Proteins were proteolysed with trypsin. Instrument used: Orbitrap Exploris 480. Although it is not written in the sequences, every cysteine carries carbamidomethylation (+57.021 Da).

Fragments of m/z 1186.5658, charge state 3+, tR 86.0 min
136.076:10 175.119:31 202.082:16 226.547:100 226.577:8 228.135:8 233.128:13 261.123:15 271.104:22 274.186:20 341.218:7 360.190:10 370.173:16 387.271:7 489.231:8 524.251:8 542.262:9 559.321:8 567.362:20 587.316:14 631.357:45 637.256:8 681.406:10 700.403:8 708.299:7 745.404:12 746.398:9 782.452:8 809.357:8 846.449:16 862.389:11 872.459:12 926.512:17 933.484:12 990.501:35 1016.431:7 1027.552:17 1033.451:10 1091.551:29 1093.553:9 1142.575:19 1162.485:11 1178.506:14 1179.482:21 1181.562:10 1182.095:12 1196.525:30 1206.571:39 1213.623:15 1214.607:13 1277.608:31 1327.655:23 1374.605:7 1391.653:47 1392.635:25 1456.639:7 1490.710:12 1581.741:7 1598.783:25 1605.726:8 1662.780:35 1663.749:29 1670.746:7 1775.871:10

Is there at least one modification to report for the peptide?
Yes. The peptide carries the following: oxidation on M32.

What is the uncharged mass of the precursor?
3556.676 Da, found by subtracting 1.00728 from the m/z and multiplying the difference by 3.

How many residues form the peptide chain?
35 residues in total.

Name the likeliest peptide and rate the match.
1. NSSVTATNSGNYPYVGGLIGDVNADTGSTNPM[Oxidation]IVR [confident]

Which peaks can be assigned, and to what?
  175.119 y1
  274.186 y2
  387.271 y3
  631.357 y5
  745.404 y6
  846.449 y7
  933.484 y8
  990.501 y9
  1091.551 y10
  1206.571 y11
  1277.608 y12
  1391.653 y13
  1490.710 y14
  1605.726 y15
  1662.780 y16
  1775.871 y17
  202.082 b2
  489.231 b5
  862.389 b9
  1033.451 b11
  1196.525 b12
  1456.639 b14
  567.362 y5-CH4SO
  681.406 y6-CH4SO
  782.452 y7-CH4SO
  1027.552 y10-CH4SO
  1142.575 y11-CH4SO
  1213.623 y12-CH4SO
  1327.655 y13-CH4SO
  1374.605 y13-NH3
  1598.783 y16-CH4SO
  271.104 b3-H2O
  370.173 b4-H2O
  542.262 b6-H2O
  1016.431 b11-NH3
  1178.506 b12-H2O
  1179.482 b12-NH3
  261.123 a3
  228.135 int(GGL)
  341.218 int(GGLI)
  360.190 int(PYV)
  587.316 int(PYVGGL)
  136.076 imm. Y